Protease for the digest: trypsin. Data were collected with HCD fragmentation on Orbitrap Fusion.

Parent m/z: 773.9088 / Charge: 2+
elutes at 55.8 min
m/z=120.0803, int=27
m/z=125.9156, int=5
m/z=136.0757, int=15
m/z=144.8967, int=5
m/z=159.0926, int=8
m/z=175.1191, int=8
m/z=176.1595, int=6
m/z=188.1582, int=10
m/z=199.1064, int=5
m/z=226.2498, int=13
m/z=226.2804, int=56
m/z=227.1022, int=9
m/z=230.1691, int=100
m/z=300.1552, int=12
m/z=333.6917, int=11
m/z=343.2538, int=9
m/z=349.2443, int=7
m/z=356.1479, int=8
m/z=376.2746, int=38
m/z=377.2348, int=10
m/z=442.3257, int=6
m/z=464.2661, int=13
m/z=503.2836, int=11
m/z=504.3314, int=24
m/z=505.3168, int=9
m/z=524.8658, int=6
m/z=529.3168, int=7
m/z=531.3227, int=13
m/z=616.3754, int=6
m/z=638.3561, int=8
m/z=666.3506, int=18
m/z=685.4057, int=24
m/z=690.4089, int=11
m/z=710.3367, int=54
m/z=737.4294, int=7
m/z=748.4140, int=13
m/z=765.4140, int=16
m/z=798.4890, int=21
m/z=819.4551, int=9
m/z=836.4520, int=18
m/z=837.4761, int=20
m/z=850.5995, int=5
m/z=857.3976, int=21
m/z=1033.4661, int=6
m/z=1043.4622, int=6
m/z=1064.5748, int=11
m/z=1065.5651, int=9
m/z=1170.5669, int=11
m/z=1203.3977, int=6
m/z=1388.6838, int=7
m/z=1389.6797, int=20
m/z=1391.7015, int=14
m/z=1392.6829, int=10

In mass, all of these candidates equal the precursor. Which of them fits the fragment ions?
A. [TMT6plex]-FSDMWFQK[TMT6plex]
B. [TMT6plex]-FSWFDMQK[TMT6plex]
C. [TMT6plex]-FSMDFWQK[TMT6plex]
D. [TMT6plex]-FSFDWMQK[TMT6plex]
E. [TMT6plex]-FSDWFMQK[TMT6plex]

Answer: C

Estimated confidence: 0.99
Annotation:
120.0803  imm F
159.0926  imm W
230.1691  intact tag
349.2443  a1
376.2746  y1
377.2348  b1
464.2661  b2
504.3314  y2
690.4089  y3
710.3367  b4
837.4761  y4
857.3976  b5
1043.4622  b6
1170.5669  y7